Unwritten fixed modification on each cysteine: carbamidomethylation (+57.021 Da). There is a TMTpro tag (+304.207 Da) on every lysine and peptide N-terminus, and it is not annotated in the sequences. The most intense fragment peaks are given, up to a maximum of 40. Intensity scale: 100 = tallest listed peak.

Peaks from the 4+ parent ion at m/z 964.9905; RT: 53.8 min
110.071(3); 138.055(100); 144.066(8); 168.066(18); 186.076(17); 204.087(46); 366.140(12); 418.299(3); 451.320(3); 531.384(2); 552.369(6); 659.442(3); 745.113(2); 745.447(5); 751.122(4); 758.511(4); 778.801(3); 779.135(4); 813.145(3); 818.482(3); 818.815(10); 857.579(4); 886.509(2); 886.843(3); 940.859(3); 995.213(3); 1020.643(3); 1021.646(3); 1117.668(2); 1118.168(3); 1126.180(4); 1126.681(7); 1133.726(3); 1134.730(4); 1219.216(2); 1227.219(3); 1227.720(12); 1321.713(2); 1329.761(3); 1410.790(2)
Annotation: none
What it could be: not identified

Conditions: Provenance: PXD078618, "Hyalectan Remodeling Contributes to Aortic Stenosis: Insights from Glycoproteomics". The sample was obtained from Homo sapiens. Sample details: material: aortic valve leaflet; extract: guanidine HCl extract, glycopeptide enriched (HILIC-Z); multiplexed groups: control valve, noncalcified and calcified regions of diseased valve, pooled reference. Protein digestion was performed with trypsin. Which instrument and fragmentation? Orbitrap Ascend and HCD.